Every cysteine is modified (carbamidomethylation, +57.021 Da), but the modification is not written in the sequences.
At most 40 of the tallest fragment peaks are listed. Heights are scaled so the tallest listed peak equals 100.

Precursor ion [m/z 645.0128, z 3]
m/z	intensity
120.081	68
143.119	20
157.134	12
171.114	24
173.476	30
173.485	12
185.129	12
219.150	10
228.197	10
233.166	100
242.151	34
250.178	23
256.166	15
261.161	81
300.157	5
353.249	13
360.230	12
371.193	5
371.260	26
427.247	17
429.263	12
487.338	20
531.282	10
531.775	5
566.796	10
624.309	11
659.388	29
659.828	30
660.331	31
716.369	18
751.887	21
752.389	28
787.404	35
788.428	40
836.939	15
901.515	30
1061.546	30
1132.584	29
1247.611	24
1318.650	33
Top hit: LFVAAIADACLEGDALRK (99%)
Share of listed intensity explained: 84%; Bonds covered: 12 of 17; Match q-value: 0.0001; Protein: Small ribosomal subunit protein uS2 (rpsB, Q72DQ5); Position in protein: 212-229; Protein's organism: Nitratidesulfovibrio vulgaris; Observed mass: 1932.017 Da; Residues the ladder does not order: L1-F2, G13-D14, A15-K18
Ions assigned:
a2: 233.166
b2: 261.161
imm(F): 120.081
y7: 788.428
y15(2+): 787.404
internal-VAA: 242.151
y12: 1318.650
y12(2+) M+1: 660.331
y12(2+): 659.828
y8: 901.515
y9: 1061.546
y6: 659.388
y10: 1132.584
y14(2+) M+1: 752.389
internal-VA: 171.114
y11: 1247.611
y14(2+): 751.887
y4: 487.338
internal-VA-CO: 143.119
y13(2+): 716.369
internal-AAI: 256.166
y16(2+): 836.939
internal-AI-CO: 157.134
internal-AI: 185.129
b3: 360.230
y11(2+): 624.309
y9(2+): 531.282
y10(2+): 566.796
internal-AIAD: 371.193
internal-IAD: 300.157

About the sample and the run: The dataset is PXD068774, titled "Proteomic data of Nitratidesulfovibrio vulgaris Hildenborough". Organism(s): Nitratidesulfovibrio vulgaris str. Hildenborough. Sample details: strain: Hildenborough DSM 644; material: whole cell pellet; treatment: no sulfamethoxazole; dose: 0 µM; medium: hydrogen, acetate, sulfate; time: day 31, late stationary phase; extract: tryptic digest of crude extract. The protease used was trypsin. Precursors were fragmented using HCD; instrument: Orbitrap Fusion.